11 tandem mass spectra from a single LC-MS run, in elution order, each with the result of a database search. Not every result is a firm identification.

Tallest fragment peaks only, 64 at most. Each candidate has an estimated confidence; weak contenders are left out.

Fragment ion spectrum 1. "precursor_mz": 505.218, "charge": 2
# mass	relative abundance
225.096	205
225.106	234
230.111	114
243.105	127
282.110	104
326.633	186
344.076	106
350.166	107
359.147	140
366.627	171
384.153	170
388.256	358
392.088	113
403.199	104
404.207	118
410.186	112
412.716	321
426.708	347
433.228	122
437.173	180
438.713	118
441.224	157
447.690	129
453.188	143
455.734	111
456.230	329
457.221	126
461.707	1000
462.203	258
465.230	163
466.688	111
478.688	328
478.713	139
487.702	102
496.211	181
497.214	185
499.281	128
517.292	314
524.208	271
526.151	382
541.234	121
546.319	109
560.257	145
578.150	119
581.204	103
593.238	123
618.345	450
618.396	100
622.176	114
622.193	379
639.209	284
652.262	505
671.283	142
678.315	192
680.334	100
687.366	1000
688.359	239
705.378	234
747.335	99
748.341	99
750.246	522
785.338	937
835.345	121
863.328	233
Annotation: 388.256 y3 +QLK | 517.292 y4 +E | 618.345 y5 +T | 785.338 y6 +S(ph) | 461.707 y7++ +H | 225.096 b2 +SH | 622.193 b5 +S(ph)TE | 750.246 b6 +Q | 863.328 b7 +L | 499.281 y4-H2O | 687.366 y6-H3PO4 | 412.716 y7-H3PO4++ | 453.188 y7-NH3++ | 524.208 b5-H3PO4 | 652.262 b6-H3PO4 | 326.633 b6-H3PO4++ | 366.627 b6-H2O++ | 456.230 parent-H3PO4++ | 496.211 parent-H2O++ | 526.151 internal S(ph)TEQ
ID: SHS(ph)TEQLK
Chance of being right: 0.98
Also possible: none
Modified residues: phosphorylation on S3; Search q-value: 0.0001

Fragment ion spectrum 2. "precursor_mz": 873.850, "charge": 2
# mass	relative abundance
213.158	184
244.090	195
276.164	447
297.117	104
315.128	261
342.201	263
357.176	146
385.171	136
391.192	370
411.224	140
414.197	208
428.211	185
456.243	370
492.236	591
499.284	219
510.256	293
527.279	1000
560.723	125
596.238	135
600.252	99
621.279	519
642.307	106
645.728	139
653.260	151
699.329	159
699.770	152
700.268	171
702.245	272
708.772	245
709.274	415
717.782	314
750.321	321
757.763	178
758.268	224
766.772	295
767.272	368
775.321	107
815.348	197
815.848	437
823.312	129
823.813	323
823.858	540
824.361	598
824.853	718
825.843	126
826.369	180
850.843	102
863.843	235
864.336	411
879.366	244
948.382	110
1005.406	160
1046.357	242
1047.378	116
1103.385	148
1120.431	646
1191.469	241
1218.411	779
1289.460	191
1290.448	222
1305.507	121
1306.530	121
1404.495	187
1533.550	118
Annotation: 1046.357 y8 | 385.171 b4 | 600.252 b6 +SQ | 948.382 y8-H3PO4 | 708.772 y12-NH3++ | 357.176 a4 | 824.853 parent-H3PO4++ | 709.274 y12-NH3++ isotope
ID: SPEASQTDS(ph)PVES(ph)PR
Chance of being right: 0.55
Also possible: another sequence or form - 0.45

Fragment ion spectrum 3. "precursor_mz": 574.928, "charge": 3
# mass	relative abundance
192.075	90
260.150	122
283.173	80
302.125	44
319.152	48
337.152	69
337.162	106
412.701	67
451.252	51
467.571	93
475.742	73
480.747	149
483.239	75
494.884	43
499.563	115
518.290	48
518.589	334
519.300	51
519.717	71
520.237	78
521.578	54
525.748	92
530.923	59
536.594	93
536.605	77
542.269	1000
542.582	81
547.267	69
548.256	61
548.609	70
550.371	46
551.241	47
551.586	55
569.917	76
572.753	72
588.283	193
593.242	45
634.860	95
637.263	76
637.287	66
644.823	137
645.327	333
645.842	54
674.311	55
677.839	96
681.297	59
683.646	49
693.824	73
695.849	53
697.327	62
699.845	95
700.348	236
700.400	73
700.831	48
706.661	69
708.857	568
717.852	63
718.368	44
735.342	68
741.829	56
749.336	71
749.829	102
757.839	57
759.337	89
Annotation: 519.300 y4 | 260.150 y4++ | 637.263 y10++ | 693.824 y11++ +I | 757.839 y12++ +Q | 337.162 b3 +AHQ | 520.237 y8-H2O++ | 588.283 y10-H3PO4++ | 644.823 y11-H3PO4++ | 708.857 y12-H3PO4++ | 749.336 y12-NH3++ | 319.152 b3-H2O | 542.269 parent-H3PO4+++
ID: AHQITDES(ph)LESTRR
Chance of being right: 0.50
Also possible: AHQIT(ph)DESLESTRR - 0.30; AHQITDESLES(ph)TRR - 0.05; another sequence or form - 0.15

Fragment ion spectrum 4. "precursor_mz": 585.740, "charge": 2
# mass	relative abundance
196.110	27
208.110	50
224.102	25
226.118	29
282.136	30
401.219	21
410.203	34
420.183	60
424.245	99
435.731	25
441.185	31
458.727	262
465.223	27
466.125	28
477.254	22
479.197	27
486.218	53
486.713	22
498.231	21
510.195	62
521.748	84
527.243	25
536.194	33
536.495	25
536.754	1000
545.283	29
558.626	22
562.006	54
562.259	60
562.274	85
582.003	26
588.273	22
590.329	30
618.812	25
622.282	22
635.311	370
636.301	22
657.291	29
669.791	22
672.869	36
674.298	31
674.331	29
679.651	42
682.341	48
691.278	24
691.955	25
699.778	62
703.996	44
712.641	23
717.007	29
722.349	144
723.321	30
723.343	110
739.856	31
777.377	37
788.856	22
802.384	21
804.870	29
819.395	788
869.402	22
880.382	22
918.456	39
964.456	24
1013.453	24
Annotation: 635.311 y5 | 722.349 y6 +S | 819.395 y7 +P | 410.203 y7++ | 458.727 y8++ +P | 536.754 parent-H3PO4++
ID: SS(ph)PPSPAYER
Chance of being right: 0.65
Also possible: S(ph)SPPSPAYER - 0.25

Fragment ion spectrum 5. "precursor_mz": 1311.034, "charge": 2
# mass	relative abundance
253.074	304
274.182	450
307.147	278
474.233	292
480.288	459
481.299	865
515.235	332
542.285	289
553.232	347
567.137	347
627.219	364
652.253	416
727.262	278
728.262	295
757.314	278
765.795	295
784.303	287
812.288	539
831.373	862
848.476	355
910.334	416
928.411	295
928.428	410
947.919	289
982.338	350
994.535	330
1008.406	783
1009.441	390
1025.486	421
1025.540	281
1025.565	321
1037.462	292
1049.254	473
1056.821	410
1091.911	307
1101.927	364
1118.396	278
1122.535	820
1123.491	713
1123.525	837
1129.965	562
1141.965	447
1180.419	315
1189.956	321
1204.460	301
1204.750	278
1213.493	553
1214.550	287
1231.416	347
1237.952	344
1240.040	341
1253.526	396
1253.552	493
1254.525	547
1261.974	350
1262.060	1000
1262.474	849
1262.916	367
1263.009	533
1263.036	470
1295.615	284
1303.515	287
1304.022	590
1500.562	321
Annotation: 480.288 y4 | 831.373 y7 +PSS(ph) | 928.428 y8 +P | 1025.486 y9 +P | 1122.535 y10 +P | 812.288 b8 | 1008.406 b10 +PV | 1262.060 parent-H3PO4++
ID: EAYSGC(cam)SGPVDSEC(cam)PPPPSS(ph)PVHK
Chance of being right: 0.85
Also possible: EAYSGC(cam)SGPVDSEC(cam)PPPPS(ph)SPVHK - 0.05
Modified residues: carbamidomethylation on C6, carbamidomethylation on C14 and phosphorylation on S20; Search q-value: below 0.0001

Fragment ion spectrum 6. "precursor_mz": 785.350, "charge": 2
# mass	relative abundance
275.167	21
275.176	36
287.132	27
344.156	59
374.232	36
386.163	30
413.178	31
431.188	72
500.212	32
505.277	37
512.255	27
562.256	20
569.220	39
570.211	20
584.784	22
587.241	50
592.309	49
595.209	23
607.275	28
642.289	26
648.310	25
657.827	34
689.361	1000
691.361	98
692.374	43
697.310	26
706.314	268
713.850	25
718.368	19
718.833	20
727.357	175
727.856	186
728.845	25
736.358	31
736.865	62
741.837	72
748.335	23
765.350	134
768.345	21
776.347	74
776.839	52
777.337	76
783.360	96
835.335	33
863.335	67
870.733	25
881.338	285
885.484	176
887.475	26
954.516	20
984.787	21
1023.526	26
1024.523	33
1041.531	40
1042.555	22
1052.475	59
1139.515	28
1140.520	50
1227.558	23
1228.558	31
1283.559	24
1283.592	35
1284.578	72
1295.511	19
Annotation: 275.176 y2 +QK | 505.277 y4 +MV | 592.309 y5 +S | 689.361 y6 +P | 885.484 y8 +PV | 1052.475 y9 +S(ph) | 1139.515 y10 +S | 1283.559 y12 +GS | 642.289 y12++ | 706.314 y13++ +Q | 741.837 y14++ +A | 287.132 b3 +SAQ | 344.156 b4 +G | 431.188 b5 +S | 881.338 b9 | 1295.511 b13 | 954.516 y9-H3PO4 | 1041.531 y10-H3PO4 | 697.310 y13-H2O++ | 413.178 b5-H2O | 500.212 b6-H2O | 587.241 b7-H3PO4 | 783.360 b9-H3PO4 | 863.335 b9-H2O | 736.358 parent-H3PO4++ | 776.347 parent-H2O++ | 776.839 parent-NH3++ | 512.255 internal PVPSM | 777.337 parent-NH3++ isotope
ID: SAQGSSS(ph)PVPSMVQK
Chance of being right: 0.98
Also possible: none
Modified residues: phosphorylation on S7; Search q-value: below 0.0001

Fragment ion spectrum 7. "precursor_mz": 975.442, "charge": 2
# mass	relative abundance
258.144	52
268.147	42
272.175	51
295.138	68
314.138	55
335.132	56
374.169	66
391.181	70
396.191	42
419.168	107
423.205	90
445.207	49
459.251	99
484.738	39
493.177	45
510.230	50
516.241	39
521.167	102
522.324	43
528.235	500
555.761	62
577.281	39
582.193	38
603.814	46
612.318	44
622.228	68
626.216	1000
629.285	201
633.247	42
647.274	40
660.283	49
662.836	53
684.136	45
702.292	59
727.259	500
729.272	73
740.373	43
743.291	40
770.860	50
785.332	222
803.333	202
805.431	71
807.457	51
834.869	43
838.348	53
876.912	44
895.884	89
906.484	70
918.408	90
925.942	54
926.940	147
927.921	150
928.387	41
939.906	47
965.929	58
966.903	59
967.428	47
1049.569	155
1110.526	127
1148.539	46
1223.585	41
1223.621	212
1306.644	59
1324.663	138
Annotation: 626.216 y6 | 727.259 y7 +T | 834.869 y16++ | 516.241 b5 | 702.292 b7 +GE | 803.333 b8 +T | 1110.526 b11 +PPL | 555.761 b11++ | 1223.621 b12 +I | 612.318 b12++ | 1324.663 b13 +T | 662.836 b13++ | 374.169 y4-H3PO4 | 528.235 y6-H3PO4 | 629.285 y7-H3PO4 | 1049.569 y11-H3PO4 | 785.332 b8-H2O | 1306.644 b13-H2O | 522.324 internal PPLIT
ID: SGHHPGETPPLITPGS(ph)AQS
Chance of being right: 0.90
Also possible: none
Modified residues: phosphorylation on S16; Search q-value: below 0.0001

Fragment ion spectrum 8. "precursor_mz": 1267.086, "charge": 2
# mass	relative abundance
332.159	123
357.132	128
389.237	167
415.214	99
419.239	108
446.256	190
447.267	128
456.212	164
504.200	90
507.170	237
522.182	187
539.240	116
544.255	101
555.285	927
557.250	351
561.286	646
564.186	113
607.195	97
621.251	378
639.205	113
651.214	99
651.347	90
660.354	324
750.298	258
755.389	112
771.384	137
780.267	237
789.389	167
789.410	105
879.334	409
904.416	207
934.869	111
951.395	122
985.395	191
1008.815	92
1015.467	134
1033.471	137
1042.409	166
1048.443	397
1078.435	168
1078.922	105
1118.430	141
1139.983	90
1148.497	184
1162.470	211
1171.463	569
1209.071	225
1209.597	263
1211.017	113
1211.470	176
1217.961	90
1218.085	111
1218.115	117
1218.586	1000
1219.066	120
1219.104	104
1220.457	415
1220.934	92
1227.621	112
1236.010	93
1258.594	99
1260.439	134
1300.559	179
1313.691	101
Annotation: 555.285 y5 | 951.395 y9 | 1048.443 y10 +P | 755.389 b6 | 1313.691 b12 | 1218.115 parent-H3PO4++ | 1258.594 parent-NH3++
ID: KLC(cam)QPQSTGSLLGDPAASS(ph)PPGER
Chance of being right: 0.50
Also possible: KLC(cam)QPQSTGSLLGDPAAS(ph)SPPGER - 0.05; another sequence or form - 0.45

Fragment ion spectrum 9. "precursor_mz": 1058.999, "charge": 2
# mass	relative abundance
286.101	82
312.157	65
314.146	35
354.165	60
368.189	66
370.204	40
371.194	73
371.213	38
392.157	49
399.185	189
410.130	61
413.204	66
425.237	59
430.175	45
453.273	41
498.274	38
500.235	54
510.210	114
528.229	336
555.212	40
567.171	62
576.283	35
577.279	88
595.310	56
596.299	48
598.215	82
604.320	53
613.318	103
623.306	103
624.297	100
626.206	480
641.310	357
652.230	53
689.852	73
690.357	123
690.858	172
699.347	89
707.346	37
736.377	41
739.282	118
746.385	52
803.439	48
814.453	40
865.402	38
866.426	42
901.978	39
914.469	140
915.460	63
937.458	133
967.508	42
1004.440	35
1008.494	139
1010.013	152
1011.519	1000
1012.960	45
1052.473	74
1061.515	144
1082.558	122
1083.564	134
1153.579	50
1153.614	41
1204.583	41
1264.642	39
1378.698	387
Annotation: 576.283 y4 | 914.469 y7 +PQI | 1011.519 y8 +P | 1082.558 y9 +A | 1153.614 y10 +A | 1378.698 y12 +PQ | 689.852 y12++ | 626.206 b5 | 739.282 b6 +L | 1264.642 y11-NH3 | 901.978 y16-H3PO4++ | 286.101 b3-H3PO4 | 399.185 b4-H3PO4 | 528.229 b5-H3PO4 | 641.310 b6-H3PO4 | 866.426 b8-H3PO4 | 937.458 b9-H3PO4 | 1008.494 b10-H3PO4 | 1010.013 parent-H3PO4++ | 368.189 internal PQAA | 410.130 internal ES(ph)L | 736.377 internal PPQIYH | 1083.564 y9 isotope
ID: SES(ph)LELPQAAPPQIYHEK
Chance of being right: 0.70
Also possible: S(ph)ESLELPQAAPPQIYHEK - 0.25

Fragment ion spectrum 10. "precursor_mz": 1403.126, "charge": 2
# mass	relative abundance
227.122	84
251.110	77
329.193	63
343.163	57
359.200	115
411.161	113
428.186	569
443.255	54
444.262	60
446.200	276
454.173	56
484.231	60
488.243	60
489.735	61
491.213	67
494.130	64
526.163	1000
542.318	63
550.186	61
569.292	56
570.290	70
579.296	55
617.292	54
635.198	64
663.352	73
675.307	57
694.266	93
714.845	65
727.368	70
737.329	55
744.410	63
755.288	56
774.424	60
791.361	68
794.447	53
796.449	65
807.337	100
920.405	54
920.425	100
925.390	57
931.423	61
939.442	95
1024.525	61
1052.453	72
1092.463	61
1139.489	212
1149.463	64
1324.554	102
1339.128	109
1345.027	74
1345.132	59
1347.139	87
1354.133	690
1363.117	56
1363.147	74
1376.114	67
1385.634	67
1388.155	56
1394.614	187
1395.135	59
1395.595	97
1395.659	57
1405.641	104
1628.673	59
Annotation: 359.200 y3 +PSR | 488.243 y4 +E | 617.292 y5 +E | 791.361 y7 +SS | 1052.453 y9 +NF | 1139.489 y10 +S | 1628.673 y15 | 526.163 b4 | 694.266 b6 +PA | 807.337 b7 +L | 920.425 b8 +I | 920.405 y8-H2O | 1324.554 y12-NH3 | 428.186 b4-H3PO4 | 1354.133 parent-H3PO4++ | 1394.614 parent-NH3++
ID: RS(ph)SDPALIGLSTSVSDSNFSSEEPSR
Chance of being right: 0.55
Also possible: RSS(ph)DPALIGLSTSVSDSNFSSEEPSR - 0.30; another sequence or form - 0.15

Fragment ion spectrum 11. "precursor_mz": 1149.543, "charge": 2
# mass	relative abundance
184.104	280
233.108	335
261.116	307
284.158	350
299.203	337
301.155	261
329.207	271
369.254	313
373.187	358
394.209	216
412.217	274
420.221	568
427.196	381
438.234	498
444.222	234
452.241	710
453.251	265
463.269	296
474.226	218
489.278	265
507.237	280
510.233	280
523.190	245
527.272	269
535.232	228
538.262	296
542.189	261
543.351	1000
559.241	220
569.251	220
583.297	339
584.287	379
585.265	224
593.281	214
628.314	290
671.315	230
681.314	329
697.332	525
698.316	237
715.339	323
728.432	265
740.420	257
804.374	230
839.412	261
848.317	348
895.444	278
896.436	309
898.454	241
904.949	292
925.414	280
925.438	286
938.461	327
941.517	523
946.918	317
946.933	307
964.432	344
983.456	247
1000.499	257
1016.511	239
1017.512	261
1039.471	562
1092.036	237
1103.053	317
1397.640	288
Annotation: 543.351 y5 | 1039.471 y10 | 1397.640 y13 +LMN | 373.187 b3 +QML | 444.222 b4 +A | 740.420 y7-H3PO4 | 964.432 y9-H2O | 941.517 y10-H3PO4 | 427.196 b4-NH3 | 527.272 b5-H2O | 628.314 b6-H2O | 715.339 b7-H2O | 284.158 internal PSV
ID: QMLATTSPALMNGSGQS(ph)PSVLK
Chance of being right: 0.85
Also possible: another sequence or form - 0.15
Modified residues: phosphorylation on S17; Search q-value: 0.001

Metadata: This one is from Homo sapiens. Digestion was done with trypsin. Instrument = autoflex.